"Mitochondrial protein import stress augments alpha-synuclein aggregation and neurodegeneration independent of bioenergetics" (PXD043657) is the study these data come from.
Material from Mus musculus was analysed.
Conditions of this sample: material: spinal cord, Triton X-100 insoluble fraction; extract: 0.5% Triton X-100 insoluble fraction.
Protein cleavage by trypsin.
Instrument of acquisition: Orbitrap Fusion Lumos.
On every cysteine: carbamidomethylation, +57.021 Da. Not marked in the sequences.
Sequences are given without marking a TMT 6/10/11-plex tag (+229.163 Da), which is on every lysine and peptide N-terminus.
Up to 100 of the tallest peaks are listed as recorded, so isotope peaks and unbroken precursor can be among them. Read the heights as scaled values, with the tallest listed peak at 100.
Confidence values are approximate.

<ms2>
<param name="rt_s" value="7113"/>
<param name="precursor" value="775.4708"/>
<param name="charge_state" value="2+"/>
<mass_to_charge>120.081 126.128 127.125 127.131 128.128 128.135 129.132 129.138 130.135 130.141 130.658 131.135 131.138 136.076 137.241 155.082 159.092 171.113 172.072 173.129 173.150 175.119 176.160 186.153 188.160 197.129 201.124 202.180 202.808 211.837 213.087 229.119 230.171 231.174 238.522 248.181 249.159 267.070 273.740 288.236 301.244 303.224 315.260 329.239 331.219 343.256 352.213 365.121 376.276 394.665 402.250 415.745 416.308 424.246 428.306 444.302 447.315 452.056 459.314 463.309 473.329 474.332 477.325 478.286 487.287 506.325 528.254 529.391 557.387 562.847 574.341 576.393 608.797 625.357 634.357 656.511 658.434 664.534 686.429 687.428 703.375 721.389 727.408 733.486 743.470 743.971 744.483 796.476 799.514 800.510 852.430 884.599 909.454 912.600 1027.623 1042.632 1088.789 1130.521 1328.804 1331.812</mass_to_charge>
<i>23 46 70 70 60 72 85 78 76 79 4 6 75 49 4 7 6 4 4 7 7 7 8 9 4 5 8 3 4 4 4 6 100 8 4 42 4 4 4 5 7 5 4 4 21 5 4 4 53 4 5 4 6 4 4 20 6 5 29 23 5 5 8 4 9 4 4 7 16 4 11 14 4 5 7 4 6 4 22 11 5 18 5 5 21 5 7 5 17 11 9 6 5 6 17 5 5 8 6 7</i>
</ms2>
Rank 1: TLLELLDM[+15.9949]K
Posterior probability: 99%
Molecular formula: C64[13C]8H126N12[15N]2O20S
Theoretical neutral mass: 1548.9203 Da
Mass error: +4.4 ppm
Explained intensity: 70%
Bonds covered: 8 of 8
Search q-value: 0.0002
Protein's organism: Mus musculus
Precursor neutral mass: 1548.927 Da
Residues whose order the peaks leave open: none
Annotated peaks: 376.28 (y1), 331.22 (b1), 444.30 (b2), 557.39 (b3), 686.43 (b4), 799.51 (b5), 912.60 (b6), 1027.62 (b7), 459.31 (y2-CH4SO), 574.34 (y3-CH4SO), 687.43 (y4-CH4SO), 800.51 (y5-CH4SO), 424.25 (y5-NH3++), 1042.63 (y7-CH4SO), 303.22 (a1), 416.31 (a2), 529.39 (a3), 658.43 (a4), 884.60 (a6), 743.47 (precursor-CH4SO++), 230.17 (intact tag), 126.13 (tag reporter), 127.13 (tag reporter), 127.13 (tag reporter), 128.13 (tag reporter), 128.14 (tag reporter), 129.13 (tag reporter), 129.14 (tag reporter), 130.14 (tag reporter), 130.14 (tag reporter), 131.14 (tag reporter), 131.14 (tag reporter), 231.17 (intact tag isotope), 743.97 (precursor-CH4SO++ isotope)